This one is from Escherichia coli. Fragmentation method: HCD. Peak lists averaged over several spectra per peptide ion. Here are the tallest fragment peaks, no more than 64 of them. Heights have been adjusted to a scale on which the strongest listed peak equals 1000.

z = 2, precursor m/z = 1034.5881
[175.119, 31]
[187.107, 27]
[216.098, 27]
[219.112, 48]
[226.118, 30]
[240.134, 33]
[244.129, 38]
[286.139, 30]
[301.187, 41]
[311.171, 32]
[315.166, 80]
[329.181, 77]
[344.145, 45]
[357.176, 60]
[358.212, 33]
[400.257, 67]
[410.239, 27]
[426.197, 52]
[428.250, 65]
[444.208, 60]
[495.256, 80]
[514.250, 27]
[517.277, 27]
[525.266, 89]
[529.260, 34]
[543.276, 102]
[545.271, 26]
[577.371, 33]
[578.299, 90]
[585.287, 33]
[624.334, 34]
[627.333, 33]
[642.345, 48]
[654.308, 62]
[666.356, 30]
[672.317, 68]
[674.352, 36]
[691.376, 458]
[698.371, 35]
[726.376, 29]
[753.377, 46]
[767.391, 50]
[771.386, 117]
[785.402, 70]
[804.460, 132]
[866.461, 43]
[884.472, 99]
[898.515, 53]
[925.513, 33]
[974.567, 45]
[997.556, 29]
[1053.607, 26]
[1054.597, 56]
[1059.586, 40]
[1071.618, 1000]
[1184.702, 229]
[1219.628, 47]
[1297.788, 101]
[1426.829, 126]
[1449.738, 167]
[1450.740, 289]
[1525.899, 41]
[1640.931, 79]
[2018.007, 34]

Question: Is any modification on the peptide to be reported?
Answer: No, none to report.

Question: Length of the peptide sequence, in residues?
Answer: 20 residues.

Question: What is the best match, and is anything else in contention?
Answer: VSAGIDVEIIPGILPVSNFK
Estimated confidence: firm

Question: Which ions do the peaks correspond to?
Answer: y10 (1071.618), y6 (691.376), y11 (1184.702), y7 (804.460), y13 (1426.829), b8 (771.386), b6 (543.276), y12 (1297.788), b9 (884.472), b6-H2O (525.266), b4 (315.166), y4 (495.256), y15 (1640.931), internal SAGI (329.181), a5 (400.257), b5 (428.250), internal AGID (357.176), y10-NH3 (1054.597), b7 (642.345), b8-H2O (753.377), internal DVE (344.145), y9 (974.567), b9-H2O (866.461), y14 (1525.899), y6-NH3 (674.352), b7-H2O (624.334), internal PGILPV (577.371), b3-H2O (240.134), internal GID (286.139), b10 (997.556), b5-H2O (410.239), b2 (187.107), internal SAG (216.098), internal PVSNF (545.271), y10-H2O (1053.607)

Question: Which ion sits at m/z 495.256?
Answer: m/z: 495.256 | Ion: y4 | Description: the last 4 residues (SNFK), charge 1+

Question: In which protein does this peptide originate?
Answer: 5,10-methylenetetrahydrofolate reductase (metF, P0AEZ1), residues 199 to 218.

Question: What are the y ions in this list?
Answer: y4, y6, y7, y9, y10, y11, y12, y13, y14 and y15.